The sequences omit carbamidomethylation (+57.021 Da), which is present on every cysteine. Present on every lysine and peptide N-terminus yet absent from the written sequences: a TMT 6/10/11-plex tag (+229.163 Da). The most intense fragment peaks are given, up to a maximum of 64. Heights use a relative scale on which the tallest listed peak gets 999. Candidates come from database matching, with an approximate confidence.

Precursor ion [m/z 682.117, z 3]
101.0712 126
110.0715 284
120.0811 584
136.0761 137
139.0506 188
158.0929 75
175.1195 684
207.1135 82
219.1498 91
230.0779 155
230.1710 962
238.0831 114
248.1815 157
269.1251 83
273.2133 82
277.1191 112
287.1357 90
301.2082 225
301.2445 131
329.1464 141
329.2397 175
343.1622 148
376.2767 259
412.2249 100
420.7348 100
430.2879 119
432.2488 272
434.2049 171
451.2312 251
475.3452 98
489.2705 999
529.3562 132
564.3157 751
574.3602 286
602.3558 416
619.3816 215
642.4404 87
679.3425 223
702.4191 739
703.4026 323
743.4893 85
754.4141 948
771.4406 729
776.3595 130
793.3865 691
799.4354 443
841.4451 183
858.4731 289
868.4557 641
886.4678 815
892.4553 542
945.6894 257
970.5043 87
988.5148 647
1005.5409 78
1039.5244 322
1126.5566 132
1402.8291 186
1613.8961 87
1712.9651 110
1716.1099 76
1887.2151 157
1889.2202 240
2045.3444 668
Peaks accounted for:
- 376.2767: y1 +K
- 475.3452: y2 +V
- 945.6894: y4 +KI
- 1716.1099: y11
- 329.2397: b1 +V
- 430.2879: b2 +T
- 529.3562: b3 +V
- 642.4404: b4 +L
- 743.4893: b5 +T
- 301.2445: a1
- 101.0712: imm(Q)
- 230.1710: whole tag
Candidates:
1. VTVLTLQDKIVK (prob. 0.90)
Modifications: only the fixed ones
Elemental formula: C86[13C]12H173N18[15N]3O24
Share of listed intensity explained: 13%
Bonds covered: 8 of 11
Protein's organism: Homo sapiens
Measured neutral mass: 2043.329 Da
Stretches of unproven order: L6-D8, K9-I10

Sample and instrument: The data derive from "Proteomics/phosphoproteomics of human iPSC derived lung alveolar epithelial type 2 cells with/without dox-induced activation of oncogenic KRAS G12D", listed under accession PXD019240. Species sampled: Homo sapiens. The enzyme used for digestion was trypsin. Mass spectrometer used: Q Exactive HF-X. These are deconvoluted peaks, so an ion of higher charge, the precursor included, can appear at its 1+ m/z.